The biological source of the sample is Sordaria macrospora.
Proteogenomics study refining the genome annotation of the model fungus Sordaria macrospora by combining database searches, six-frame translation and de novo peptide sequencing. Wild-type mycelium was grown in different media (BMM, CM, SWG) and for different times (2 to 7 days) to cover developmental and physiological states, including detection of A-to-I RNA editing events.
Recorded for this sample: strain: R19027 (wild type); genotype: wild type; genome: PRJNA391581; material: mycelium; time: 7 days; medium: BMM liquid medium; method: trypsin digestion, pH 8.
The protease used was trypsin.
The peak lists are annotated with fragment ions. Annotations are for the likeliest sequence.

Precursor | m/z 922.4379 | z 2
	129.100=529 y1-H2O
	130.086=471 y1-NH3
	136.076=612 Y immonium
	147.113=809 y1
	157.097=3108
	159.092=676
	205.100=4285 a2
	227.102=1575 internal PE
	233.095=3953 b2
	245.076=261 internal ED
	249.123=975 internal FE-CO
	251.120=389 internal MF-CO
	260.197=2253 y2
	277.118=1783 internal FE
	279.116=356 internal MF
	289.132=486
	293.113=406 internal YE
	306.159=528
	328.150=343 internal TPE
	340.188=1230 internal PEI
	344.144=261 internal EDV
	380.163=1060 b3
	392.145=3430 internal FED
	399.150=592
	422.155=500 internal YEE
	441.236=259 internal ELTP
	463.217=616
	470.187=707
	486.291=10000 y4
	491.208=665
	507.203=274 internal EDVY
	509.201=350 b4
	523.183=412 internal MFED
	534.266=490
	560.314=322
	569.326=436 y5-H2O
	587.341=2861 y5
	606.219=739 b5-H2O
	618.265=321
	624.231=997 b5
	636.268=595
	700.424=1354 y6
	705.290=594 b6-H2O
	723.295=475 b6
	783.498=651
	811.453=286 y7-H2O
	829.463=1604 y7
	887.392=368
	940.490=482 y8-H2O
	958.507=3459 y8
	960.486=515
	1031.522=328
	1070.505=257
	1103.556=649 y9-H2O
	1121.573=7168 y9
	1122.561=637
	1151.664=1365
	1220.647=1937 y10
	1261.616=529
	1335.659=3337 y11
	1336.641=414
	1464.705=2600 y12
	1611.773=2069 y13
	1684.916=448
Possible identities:
1. TMFEDVYEELTPEIK (0.99)
Mods: none; Elemental formula: C83H126N16O29S; Calculated monoisotopic mass: 1842.8597 Da; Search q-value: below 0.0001; Protein: 2-oxoisovalerate dehydrogenase subunit alpha (SMACR_00684, A0A8S8ZZA9); Protein positions: 430-444; Species: Sordaria macrospora; Neutral mass: 1842.861 Da